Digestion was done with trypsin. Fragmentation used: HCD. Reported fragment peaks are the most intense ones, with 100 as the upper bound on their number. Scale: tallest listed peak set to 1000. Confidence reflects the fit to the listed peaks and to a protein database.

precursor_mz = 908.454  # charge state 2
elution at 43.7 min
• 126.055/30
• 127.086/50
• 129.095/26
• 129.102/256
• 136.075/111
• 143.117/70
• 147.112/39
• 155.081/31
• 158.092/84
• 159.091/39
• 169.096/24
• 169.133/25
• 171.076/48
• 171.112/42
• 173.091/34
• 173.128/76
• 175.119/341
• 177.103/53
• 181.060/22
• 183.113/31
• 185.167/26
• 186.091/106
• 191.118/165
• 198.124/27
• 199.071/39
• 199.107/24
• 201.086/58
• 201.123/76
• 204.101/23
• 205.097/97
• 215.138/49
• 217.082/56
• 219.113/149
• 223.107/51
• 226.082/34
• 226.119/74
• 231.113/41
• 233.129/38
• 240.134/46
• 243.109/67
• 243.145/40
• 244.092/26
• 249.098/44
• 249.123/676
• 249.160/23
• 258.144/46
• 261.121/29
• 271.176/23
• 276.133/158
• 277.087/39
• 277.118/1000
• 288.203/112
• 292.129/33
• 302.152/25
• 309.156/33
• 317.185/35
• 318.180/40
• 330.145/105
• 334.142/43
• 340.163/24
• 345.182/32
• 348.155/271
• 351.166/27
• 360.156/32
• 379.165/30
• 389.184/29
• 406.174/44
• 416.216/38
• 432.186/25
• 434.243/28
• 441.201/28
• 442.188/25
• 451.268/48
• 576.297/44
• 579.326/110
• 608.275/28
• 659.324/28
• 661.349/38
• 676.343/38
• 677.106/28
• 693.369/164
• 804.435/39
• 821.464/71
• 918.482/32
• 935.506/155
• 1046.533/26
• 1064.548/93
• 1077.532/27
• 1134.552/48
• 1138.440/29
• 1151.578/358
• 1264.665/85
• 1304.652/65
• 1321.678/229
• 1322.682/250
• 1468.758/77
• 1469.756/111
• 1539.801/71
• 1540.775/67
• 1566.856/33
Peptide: FEAFGLSENKNQYLR
Confidence in the match: secure, 99%
PTMs: none | Formula: C82H122N22O25 | Intensity explained: 78% | Bond coverage: 13 of 14 | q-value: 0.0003 | Precursor neutral mass: 1814.893 Da | Order not shown by the fragments: F1-E2
What each peak is: y1 = 175.12, y2 = 288.20, y3 = 451.27, y4 = 579.33, y5 = 693.37, y6 = 821.46, y7 = 935.51, y8 = 1064.55, y9 = 1151.58, y9 2+ = 576.30, y10 = 1264.67, y11 = 1321.68, y11 2+ = 661.35, y12 = 1468.76, y13 = 1539.80, b2 = 277.12, b3 = 348.16, y1-NH3 = 158.09, y2-NH3 = 271.18, y3-NH3 = 434.24, y5-NH3 = 676.34, y6-NH3 = 804.44, y7-NH3 = 918.48, y8-H2O = 1046.53, y9-NH3 = 1134.55, y11-NH3 = 1304.65, b3-H2O = 330.15, a2 = 249.12, GL-CO internal = 143.12, GL internal = 171.11, EA-CO internal = 173.09, LS-CO internal = 173.13, FG-CO internal = 177.10, LS-H2O internal = 183.11, AF-CO internal = 191.12, SE-H2O internal = 199.07, EA internal = 201.09, LS internal = 201.12, FG internal = 205.10, SE internal = 217.08, AF internal = 219.11, EN-H2O internal = 226.08, GLS-H2O internal = 240.13, NQ internal = 243.11, NK internal = 243.15, EN internal = 244.09, GLS internal = 258.14, AFG internal = 276.13, QY internal = 292.13, FGL internal = 318.18, NQY internal = 406.17, imm(Y) = 136.08, y11 isotope = 1322.68, y12 isotope = 1469.76